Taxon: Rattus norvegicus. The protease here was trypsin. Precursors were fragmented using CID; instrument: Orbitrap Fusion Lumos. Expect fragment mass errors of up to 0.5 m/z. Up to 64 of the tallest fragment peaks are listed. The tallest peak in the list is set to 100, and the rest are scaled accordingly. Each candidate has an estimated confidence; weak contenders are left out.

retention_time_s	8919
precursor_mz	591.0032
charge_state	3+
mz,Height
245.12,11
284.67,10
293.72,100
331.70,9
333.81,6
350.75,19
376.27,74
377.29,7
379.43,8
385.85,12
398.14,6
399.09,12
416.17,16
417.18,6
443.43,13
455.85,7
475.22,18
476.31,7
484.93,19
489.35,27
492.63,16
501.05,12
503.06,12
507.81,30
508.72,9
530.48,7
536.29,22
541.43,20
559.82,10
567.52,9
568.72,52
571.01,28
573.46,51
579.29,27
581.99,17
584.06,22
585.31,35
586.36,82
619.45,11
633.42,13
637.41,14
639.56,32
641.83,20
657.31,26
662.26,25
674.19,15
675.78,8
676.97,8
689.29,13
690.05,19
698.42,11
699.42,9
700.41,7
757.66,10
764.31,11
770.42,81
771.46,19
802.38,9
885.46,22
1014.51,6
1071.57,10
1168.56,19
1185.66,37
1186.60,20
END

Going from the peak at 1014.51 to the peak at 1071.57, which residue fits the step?
Gap: 57.06 | Match: glycine (G) | Residue mass: 57.02

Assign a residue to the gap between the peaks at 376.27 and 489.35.
They sit 113.08 apart, and that matches leucine or isoleucine (L/I) (residue mass 113.08).

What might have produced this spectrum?
1. (+229.16)-INEAIDEGNPLK(+229.16) 0.99

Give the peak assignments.
y3(2+) or b3(2+) (293.72); y4(2+) (350.75); y1 (376.27); y1 iso1 (377.29); y5(2+) (379.43); b6(2+) (443.43); y2 (489.35); b7(2+) (507.81); b8(2+) (536.29); precursor-H2O(3+) (585.31); y3 or b3 (586.36); b10(2+) (641.83); b4 (657.31); b11(2+) (698.42); b5 (770.42); b5 iso1 (771.46); b6 (885.46); b7 (1014.51); b8 (1071.57); b9-NH3 or y9-NH3 (1168.56); y9 (1185.66); y9 iso1 (1186.60)

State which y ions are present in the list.
y1, y2, y4, y5 and y9.

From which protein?
IQ motif containing GTPase activating protein 2 (Iqgap2, A0A8I6AM38), residues 460 to 471; number of other genes with the same peptide: 1.